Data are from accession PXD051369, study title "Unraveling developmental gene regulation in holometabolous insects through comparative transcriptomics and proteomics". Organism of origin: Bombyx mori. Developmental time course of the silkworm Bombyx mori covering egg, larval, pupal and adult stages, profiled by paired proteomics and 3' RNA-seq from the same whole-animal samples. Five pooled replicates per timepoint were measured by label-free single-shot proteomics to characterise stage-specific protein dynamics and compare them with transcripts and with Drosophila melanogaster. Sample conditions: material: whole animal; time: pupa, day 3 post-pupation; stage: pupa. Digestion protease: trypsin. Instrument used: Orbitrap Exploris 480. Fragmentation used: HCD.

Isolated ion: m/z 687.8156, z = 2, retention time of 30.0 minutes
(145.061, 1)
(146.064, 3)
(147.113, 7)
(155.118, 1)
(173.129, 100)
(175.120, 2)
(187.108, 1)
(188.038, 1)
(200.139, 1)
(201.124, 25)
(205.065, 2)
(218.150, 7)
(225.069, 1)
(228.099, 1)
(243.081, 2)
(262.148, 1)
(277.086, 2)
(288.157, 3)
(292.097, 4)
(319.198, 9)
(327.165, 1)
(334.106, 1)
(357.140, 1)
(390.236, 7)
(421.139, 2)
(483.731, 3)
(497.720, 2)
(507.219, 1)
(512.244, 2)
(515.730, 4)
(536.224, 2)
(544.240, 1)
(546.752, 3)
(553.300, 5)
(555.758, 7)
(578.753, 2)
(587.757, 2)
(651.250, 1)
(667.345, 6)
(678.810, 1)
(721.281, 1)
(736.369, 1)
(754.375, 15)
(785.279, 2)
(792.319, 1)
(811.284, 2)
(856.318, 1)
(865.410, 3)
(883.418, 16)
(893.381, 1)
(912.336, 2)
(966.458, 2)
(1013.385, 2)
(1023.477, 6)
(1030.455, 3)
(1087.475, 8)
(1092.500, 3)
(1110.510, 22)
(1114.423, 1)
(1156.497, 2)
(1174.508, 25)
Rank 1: TVSGM(+15.99)ESNYATAK, probability 99%
Modifications: oxidation on M5 | Molecular formula: C56H91N15O23S | Mass error: +2.4 ppm | From protein: Angiotensin-converting enzyme (BmAcer, Q9NDS8) | Order taken from the database: T1-V2
What each peak is: 173.13 [a2], 1174.51 [y11], 201.12 [b2], 1110.51 [y11-CH4SO], 883.42 [y8], 754.38 [y7], 319.20 [y3], 1087.48 [y10], 147.11 [y1], 555.76 [y11-CH4SO²⁺], 390.24 [y4], 218.15 [y2], 1023.48 [y10-CH4SO], 667.35 [y6], 553.30 [y5], 515.73 [y9²⁺], 292.10 [internal SGM(+15.99)], 1030.46 [y9], 288.16 [b3], 865.41 [y8-H2O], 483.73 [y9-CH4SO²⁺], 1156.50 [y11-H2O], 421.14 [internal SGM(+15.99)E], 277.09 [internal M(+15.99)E], 966.46 [y9-CH4SO], 587.76 [y11²⁺], 205.07 [internal GM(+15.99)], 512.24 [y10-CH4SO²⁺], 578.75 [y11-H2O²⁺], 145.06 [internal SG], 327.17 [b4-H2O], 187.11 [internal VS], 544.24 [y10²⁺], 678.81 [prec-H2O²⁺], 507.22 [y9-NH3²⁺], 334.11 [internal GM(+15.99)E], 736.37 [y7-H2O], 200.14 [y2-H2O]